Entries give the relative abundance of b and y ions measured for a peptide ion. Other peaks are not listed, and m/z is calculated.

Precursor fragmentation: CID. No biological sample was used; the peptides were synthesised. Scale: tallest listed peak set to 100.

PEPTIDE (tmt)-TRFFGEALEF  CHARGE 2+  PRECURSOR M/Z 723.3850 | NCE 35
419.742 (rel. 1) = b5++
484.264 (rel. 16) = b6++
519.782 (rel. 17) = b7++
576.324 (rel. 29) = b8++
640.845 (rel. 100) = b9++
781.456 (rel. 2) = b4+
967.520 (rel. 5) = b6+
1038.557 (rel. 8) = b7+
1151.641 (rel. 10) = b8+
1280.684 (rel. 2) = b9+

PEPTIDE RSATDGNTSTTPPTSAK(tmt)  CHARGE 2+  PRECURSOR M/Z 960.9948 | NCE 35
376.276 (rel. 16) = y1+
402.186 (rel. 1) = b8++
416.225 (rel. 6) = b4+
447.313 (rel. 5) = y2+
516.300 (rel. 5) = y8++
531.252 (rel. 43) = b5+
534.345 (rel. 7) = y3+
559.816 (rel. 2) = y9++
588.274 (rel. 5) = b6+
610.340 (rel. 2) = y10++
635.393 (rel. 5) = y4+
643.802 (rel. 2) = b13++
667.362 (rel. 4) = y11++
694.326 (rel. 2) = b14++
695.872 (rel. 3) = y12++
702.317 (rel. 8) = b7+
732.445 (rel. 11) = y5+
753.386 (rel. 7) = y13++
773.361 (rel. 6) = b16++
803.364 (rel. 14) = b8+
803.910 (rel. 5) = y14++
829.498 (rel. 100) = y6+
839.428 (rel. 1) = y15++
882.944 (rel. 13) = y16++
890.396 (rel. 10) = b9+
930.546 (rel. 40) = y7+
991.444 (rel. 10) = b10+
1031.593 (rel. 10) = y8+
1092.492 (rel. 39) = b11+
1118.625 (rel. 8) = y9+
1189.544 (rel. 2) = b12+
1219.673 (rel. 6) = y10+
1333.716 (rel. 3) = y11+
1387.645 (rel. 2) = b14+
1390.738 (rel. 30) = y12+
1474.677 (rel. 3) = b15+
1505.765 (rel. 6) = y13+
1545.714 (rel. 7) = b16+
1764.881 (rel. 10) = y16+

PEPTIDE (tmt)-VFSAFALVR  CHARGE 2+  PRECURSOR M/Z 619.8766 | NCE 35
175.119 (rel. 4) = y1+
229.658 (rel. 3) = y4++
274.187 (rel. 2) = y2+
329.239 (rel. 33) = b1+
387.271 (rel. 3) = y3+
458.309 (rel. 4) = y4+
476.307 (rel. 16) = b2+
563.339 (rel. 12) = b3+
605.377 (rel. 15) = y5+
634.376 (rel. 26) = b4+
676.414 (rel. 12) = y6+
763.446 (rel. 29) = y7+
781.445 (rel. 31) = b5+
852.482 (rel. 78) = b6+
910.515 (rel. 100) = y8+
965.566 (rel. 59) = b7+
1064.634 (rel. 26) = b8+

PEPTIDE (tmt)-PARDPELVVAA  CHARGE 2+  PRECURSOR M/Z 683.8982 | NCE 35
448.245 (rel. 8) = b6++
504.787 (rel. 19) = b7++
554.361 (rel. 70) = b3+
603.856 (rel. 100) = b9++
639.374 (rel. 78) = b10++
669.388 (rel. 13) = b4+
698.408 (rel. 3) = y7+
895.484 (rel. 2) = b6+
1008.568 (rel. 6) = b7+
1107.636 (rel. 12) = b8+
1206.704 (rel. 3) = b9+

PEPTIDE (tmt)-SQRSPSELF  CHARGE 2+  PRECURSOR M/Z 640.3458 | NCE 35
279.170 (rel. 3) = y2+
317.202 (rel. 2) = b1+
344.701 (rel. 3) = b4++
436.743 (rel. 6) = b6++
445.261 (rel. 3) = b2+
501.264 (rel. 100) = b7++
557.806 (rel. 57) = b8++
592.298 (rel. 5) = y5+
601.362 (rel. 6) = b3+
679.330 (rel. 2) = y6+
688.394 (rel. 4) = b4+
835.431 (rel. 2) = y7+
872.479 (rel. 1) = b6+
963.489 (rel. 2) = y8+
1001.521 (rel. 7) = b7+
1114.605 (rel. 2) = b8+

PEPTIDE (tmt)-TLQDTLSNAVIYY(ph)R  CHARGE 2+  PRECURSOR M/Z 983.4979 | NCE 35
331.218 (rel. 13) = b1+
418.149 (rel. 11) = y2+
444.302 (rel. 17) = b2+
489.726 (rel. 13) = y7++
533.242 (rel. 1) = y8++
572.361 (rel. 30) = b3+
581.212 (rel. 28) = y3+
589.784 (rel. 8) = y9++
640.308 (rel. 6) = y10++
687.387 (rel. 100) = b4+
694.296 (rel. 39) = y4+
697.821 (rel. 8) = y11++
761.851 (rel. 4) = y12++
788.435 (rel. 23) = b5+
793.364 (rel. 18) = y5+
818.393 (rel. 8) = y13++
864.402 (rel. 20) = y6+
901.519 (rel. 45) = b6+
988.551 (rel. 4) = b7+
1065.476 (rel. 33) = y8+
1102.594 (rel. 19) = b8+
1173.631 (rel. 25) = b9+
1178.561 (rel. 20) = y9+
1272.700 (rel. 40) = b10+
1279.608 (rel. 86) = y10+
1385.784 (rel. 34) = b11+
1394.635 (rel. 17) = y11+
1522.694 (rel. 2) = y12+
1548.847 (rel. 7) = b12+
1635.778 (rel. 10) = y13+
1791.877 (rel. 10) = b13+